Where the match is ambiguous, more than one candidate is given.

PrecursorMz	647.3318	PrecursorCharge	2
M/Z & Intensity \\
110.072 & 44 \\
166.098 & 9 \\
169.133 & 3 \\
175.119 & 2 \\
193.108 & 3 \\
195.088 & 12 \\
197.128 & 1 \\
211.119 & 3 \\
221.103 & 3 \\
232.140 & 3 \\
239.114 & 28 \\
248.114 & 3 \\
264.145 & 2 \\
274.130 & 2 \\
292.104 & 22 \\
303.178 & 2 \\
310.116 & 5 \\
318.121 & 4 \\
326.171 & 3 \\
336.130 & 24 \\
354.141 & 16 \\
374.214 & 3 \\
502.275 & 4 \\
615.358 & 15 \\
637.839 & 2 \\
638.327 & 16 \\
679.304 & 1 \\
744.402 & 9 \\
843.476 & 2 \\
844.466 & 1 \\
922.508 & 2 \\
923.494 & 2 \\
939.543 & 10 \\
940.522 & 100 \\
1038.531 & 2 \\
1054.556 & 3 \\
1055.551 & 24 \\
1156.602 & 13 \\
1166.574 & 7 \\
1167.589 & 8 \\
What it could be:
- HTDPVQ(deam)LQAAGR (confidence 0.99)
PTMs: deamidation on Q6
Elemental formula: C54H88N18O19
Calculated monoisotopic mass: 1292.6473 Da
Explained intensity: 78%
Bond coverage: 11 of 11
Organism: Homo sapiens
Residues the ladder does not order: none
Labelled peaks:
y1 175.119
y2 232.140
y3 303.178
y4 374.214
y5 502.275
y6 615.358
y7 744.402
y8 843.476
y9 940.522
y10 1055.551
y11 1156.602
b2 239.114
b3 354.141
b6 679.304
y9-NH3 923.494
y10-NH3 1038.531
b2-H2O 221.103
b3-H2O 336.130
a2 211.119
precursor-H2O^2+ 638.327
int. PV-CO 169.133
int. PV 197.128
int. PVQ(deam) 326.171
Imm-H 110.072

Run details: Origin (species): Homo sapiens. The sample was digested using trypsin. Fragmentation used: HCD.